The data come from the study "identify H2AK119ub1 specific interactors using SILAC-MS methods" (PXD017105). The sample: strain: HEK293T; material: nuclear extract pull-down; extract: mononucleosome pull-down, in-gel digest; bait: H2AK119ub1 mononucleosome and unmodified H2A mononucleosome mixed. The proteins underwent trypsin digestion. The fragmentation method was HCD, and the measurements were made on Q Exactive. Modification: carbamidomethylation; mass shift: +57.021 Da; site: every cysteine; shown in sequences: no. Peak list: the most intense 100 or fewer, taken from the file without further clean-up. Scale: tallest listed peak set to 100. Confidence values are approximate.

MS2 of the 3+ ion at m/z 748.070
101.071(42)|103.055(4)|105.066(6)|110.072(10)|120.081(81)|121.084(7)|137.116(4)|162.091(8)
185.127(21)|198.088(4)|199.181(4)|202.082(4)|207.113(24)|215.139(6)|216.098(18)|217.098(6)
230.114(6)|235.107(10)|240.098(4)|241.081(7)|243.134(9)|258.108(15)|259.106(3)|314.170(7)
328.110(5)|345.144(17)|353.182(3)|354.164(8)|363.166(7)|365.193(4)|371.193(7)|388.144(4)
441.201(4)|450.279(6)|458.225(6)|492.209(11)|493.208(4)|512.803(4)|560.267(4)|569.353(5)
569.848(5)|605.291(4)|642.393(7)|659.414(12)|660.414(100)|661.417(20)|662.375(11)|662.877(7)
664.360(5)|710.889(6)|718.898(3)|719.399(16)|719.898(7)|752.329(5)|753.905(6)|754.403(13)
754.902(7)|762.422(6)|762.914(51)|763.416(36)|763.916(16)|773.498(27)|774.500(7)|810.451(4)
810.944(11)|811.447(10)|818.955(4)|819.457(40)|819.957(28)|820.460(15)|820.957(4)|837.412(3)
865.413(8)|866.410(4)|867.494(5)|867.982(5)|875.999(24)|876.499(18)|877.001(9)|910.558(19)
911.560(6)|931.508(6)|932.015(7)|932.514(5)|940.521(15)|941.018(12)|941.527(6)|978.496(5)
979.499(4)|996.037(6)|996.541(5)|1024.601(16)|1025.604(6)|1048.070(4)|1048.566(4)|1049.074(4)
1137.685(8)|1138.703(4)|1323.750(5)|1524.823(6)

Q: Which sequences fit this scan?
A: FSQELLSNGELNHLPLK[Label:13C(6)15N(2)]ER[Label:13C(6)15N(4)] 99%

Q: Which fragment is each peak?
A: 660.414 y5 | 120.081 F immonium | 762.914 y13^2 | 101.071 Q immonium | 819.457 y14^2 | 763.416 y13^2 isotope | 819.957 y14^2 isotope | 773.498 y6 | 875.999 y15^2 | 207.113 a2 | 185.127 y1 | 661.417 y5 isotope | 910.558 y7 | 876.499 y15^2 isotope | 216.098 int SQ | 763.916 y13^2 2nd isotope | 1024.601 y8 | 719.399 y12^2 | 258.108 int QE | 820.460 y14^2 2nd isotope | 940.521 y16^2 | 754.403 y13-NH3^2 | 941.018 y16^2 isotope | 810.944 y14-NH3^2 | 492.209 b4 | 662.375 y11^2 | 235.107 b2 | 110.072 H immonium | 811.447 y14-NH3^2 isotope | 877.001 y15^2 2nd isotope | 243.134 int EL | 1137.685 y9 | 314.170 y2 | 932.015 y16-NH3^2 | 121.084 F immonium isotope | 754.902 y13-NH3^2 isotope | 774.500 y6 isotope | 371.193 int QEL | 719.898 y12^2 isotope | 662.877 y11^2 isotope | 363.166 b3 | 450.279 y3 | 911.560 y7 isotope | 1025.604 y8 isotope | 996.037 y17-NH3^2 | 941.527 y16^2 2nd isotope | 753.905 y13-H2O^2 | 710.889 y12-NH3^2 | 217.098 int SQ isotope | 1524.823 y13 | 215.139 int EL-CO | 458.225 int SQEL | 931.508 y16-H2O^2 | 230.114 int QE-CO | 996.541 y17-NH3^2 isotope | 1323.750 y11 | 932.514 y16-NH3^2 isotope | 240.098 int QE-H2O | 605.291 b5 | 810.451 y14-H2O^2 | 1049.074 y18^2 2nd isotope | 820.957 y14^2 3rd isotope | 1048.070 y18^2 | 1048.566 y18^2 isotope | 388.144 int SNGE | 512.803 y8^2 | 198.088 int SQ-H2O | 202.082 int SN | 365.193 int LNH | 493.208 b4 isotope | 353.182 int QEL-H2O | 259.106 int SNG